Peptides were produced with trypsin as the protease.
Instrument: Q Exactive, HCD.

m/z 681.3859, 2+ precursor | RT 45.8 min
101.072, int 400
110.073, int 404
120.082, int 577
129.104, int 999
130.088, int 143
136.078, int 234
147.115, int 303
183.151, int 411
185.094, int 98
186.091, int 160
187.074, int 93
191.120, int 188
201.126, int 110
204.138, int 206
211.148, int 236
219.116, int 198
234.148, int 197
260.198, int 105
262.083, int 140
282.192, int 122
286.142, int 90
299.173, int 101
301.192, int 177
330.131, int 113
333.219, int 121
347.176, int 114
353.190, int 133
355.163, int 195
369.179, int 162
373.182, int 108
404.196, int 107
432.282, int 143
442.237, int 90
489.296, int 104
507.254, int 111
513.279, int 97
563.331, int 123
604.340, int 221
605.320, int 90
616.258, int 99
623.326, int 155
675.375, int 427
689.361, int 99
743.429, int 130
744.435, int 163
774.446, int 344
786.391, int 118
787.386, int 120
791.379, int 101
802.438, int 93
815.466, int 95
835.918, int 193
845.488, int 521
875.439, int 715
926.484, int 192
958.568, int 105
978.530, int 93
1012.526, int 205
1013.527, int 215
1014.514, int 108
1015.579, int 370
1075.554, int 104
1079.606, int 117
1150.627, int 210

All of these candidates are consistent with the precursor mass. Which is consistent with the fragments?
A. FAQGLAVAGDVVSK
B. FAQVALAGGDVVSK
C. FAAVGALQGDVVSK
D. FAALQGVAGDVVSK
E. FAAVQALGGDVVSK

A fits best.

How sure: very high
Ion assignments: 147.115: y1, 234.148: y2, 333.219: y3, 432.282: y4, 604.340: y6, 675.375: y7, 774.446: y8, 845.488: y9, 958.568: y10, 219.116: b2, 347.176: b3, 404.196: b4, 129.104: y1-H2O, 130.088: y1-NH3, 1012.526: b11-NH3, 191.120: a2, 299.173: internal QGL, 101.072: immonium Q, 120.082: immonium F, 1013.527: b11-NH3 13C